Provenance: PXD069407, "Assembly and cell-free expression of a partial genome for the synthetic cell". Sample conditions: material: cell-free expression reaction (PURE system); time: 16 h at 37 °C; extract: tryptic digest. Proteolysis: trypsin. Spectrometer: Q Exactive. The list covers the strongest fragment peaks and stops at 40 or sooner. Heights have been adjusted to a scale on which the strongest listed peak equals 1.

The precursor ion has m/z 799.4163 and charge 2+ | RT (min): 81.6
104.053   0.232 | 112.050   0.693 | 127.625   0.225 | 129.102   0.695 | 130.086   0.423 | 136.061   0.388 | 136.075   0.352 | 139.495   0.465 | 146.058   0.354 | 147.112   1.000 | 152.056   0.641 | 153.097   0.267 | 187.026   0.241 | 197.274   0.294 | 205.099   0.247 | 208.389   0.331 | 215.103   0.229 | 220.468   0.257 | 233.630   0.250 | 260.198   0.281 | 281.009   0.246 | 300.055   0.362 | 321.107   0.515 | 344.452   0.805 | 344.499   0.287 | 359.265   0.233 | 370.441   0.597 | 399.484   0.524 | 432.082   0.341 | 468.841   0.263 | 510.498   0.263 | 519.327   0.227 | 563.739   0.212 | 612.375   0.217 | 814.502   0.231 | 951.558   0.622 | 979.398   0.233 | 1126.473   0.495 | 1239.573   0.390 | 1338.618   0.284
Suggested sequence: MTEGEVHEVNIVLK
ID confidence: highly likely, 85%
Other contenders: none of these [less likely, 15%]
Modifications: none | Chemical formula: C69H116N18O23S | Error: -0.1 ppm | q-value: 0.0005 | Protein: Translation initiation factor IF-2 (infB, P0A706) | Residues: 681-694 | Order not fixed by the main ion series: M1-V6, E8-N10
Peak assignments:
104.053   0.232 <immonium M> | 112.050   0.693 <n/a> | 127.625   0.225 <n/a> | 129.102   0.695 <y1-H2O> | 130.086   0.423 <y1-NH3> | 136.061   0.388 <n/a> | 136.075   0.352 <n/a> | 139.495   0.465 <n/a> | 146.058   0.354 <n/a> | 147.112   1.000 <y1> | 152.056   0.641 <n/a> | 153.097   0.267 <n/a> | 187.026   0.241 <n/a> | 197.274   0.294 <n/a> | 205.099   0.247 <a2> | 208.389   0.331 <n/a> | 215.103   0.229 <n/a> | 220.468   0.257 <n/a> | 233.630   0.250 <n/a> | 260.198   0.281 <y2> | 281.009   0.246 <n/a> | 300.055   0.362 <n/a> | 321.107   0.515 <n/a> | 344.452   0.805 <n/a> | 344.499   0.287 <n/a> | 359.265   0.233 <y3> | 370.441   0.597 <n/a> | 399.484   0.524 <n/a> | 432.082   0.341 <n/a> | 468.841   0.263 <n/a> | 510.498   0.263 <n/a> | 519.327   0.227 <n/a> | 563.739   0.212 <b10++> | 612.375   0.217 <n/a> | 814.502   0.231 <y7> | 951.558   0.622 <y8> | 979.398   0.233 <n/a> | 1126.473   0.495 <b10> | 1239.573   0.390 <b11> | 1338.618   0.284 <b12>